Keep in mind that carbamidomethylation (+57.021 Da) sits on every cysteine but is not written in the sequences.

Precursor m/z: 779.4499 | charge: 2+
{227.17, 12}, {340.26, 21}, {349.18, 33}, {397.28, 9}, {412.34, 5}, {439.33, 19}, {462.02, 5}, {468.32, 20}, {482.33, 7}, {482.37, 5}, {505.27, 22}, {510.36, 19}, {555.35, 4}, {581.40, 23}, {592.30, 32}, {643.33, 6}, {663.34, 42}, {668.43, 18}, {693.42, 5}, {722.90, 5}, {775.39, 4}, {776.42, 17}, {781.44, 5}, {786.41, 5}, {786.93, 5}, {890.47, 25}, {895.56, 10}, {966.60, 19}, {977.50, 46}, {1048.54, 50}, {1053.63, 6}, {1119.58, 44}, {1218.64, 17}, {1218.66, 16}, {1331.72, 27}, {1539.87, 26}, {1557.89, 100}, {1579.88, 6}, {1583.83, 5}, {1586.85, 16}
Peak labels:
m/z 505.27: y5
m/z 592.30: y6 +S
m/z 663.34: y7 +A
m/z 776.42: y8 +L
m/z 722.90: y14++
m/z 895.56: b8
m/z 966.60: b9 +A
m/z 1053.63: b10 +S
m/z 1557.89: precursor
Interpretation: LVVPYPILASGETAK 0.55
Neutral mass: 1556.885 Da

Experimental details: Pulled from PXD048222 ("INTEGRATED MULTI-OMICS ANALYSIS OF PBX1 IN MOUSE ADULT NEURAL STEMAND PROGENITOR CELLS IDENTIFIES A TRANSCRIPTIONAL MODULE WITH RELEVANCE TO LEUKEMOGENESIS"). Organism of origin: Mus musculus. Enzyme used for proteolysis: trypsin. Tandem mass spectra were obtained on timsTOF Pro 2. Note that fragments of known charge are reported as if singly charged.